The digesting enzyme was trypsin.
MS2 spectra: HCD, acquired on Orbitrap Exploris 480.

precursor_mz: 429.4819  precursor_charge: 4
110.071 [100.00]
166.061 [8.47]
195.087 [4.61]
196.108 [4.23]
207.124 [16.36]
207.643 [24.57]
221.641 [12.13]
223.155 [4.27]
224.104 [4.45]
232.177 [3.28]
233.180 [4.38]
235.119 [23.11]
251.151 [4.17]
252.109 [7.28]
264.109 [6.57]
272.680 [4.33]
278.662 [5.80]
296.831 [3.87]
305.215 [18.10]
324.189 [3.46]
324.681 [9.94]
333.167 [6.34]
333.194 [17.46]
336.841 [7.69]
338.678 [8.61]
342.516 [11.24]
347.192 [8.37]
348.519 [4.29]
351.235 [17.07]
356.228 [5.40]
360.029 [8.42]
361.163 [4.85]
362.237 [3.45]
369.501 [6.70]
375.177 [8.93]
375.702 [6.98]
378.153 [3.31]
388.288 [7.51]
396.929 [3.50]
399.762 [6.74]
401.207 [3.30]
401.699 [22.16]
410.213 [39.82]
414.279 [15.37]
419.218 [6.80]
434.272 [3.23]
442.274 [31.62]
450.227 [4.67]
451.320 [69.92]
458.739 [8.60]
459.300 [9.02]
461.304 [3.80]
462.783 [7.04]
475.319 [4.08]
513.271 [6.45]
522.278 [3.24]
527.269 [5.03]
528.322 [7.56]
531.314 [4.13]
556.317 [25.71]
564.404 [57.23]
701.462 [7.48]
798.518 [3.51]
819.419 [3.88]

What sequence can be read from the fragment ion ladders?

The precursor at m/z 429.4819 with charge 4+ has a neutral mass of 1713.898 Da.

y series, read from the C-terminus, beginning at water plus a proton (19.018):
y1 451.320: +432.302 = K(+304.21)
y2 564.404: +113.084 = L/I
y3 701.462: +137.058 = H
y4 798.518: +97.056 = P
The gap from the last y ion to the whole peptide (MH+) is 916.39, which corresponds to residues left unassigned

b ladder as read from the N-terminus, with a proton (1.007) as the base:
b1 442.274: +441.267 = H with the terminal +304.21
b2 556.317: +114.043 = N

Joining the ladders at b 556.317 and y 798.518: 361.08 = residues left unassigned

These steps get as far as [TMTpro]-HN{361.08}PHLK[TMTpro], leaving the gaps open. Mass does not tell L from I, so L stands for either.

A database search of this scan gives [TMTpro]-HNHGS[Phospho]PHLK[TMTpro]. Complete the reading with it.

361.08: HGS[Phospho], 361.079 by calculation
Its calculated mass is 1713.896 Da, and the precursor gives 1713.898.

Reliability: 99%
Assigned peaks: 110.07 = imm H; 195.09 = internal HG; 207.12 = internal PH-CO; 221.64 = b1++; 223.16 = internal HL-CO; 235.12 = internal PH; 251.15 = internal HL; 252.11 = internal NH; 278.66 = b2++; 305.22 = cleaved tag; 338.68 = b3-NH3++; 347.19 = b3++; 351.24 = y3++; 375.70 = b4++; 399.76 = y4++; 410.21 = b5-H3PO4++; 414.28 = a1; 434.27 = y5-H3PO4++; 442.27 = b1; 451.32 = y1; 458.74 = b6-H3PO4++; 462.78 = y6-H3PO4++; 527.27 = b7-H3PO4++; 528.32 = a2; 531.31 = y7-H3PO4++; 556.32 = b2; 564.40 = y2; 701.46 = y3; 798.52 = y4; 819.42 = b5-H3PO4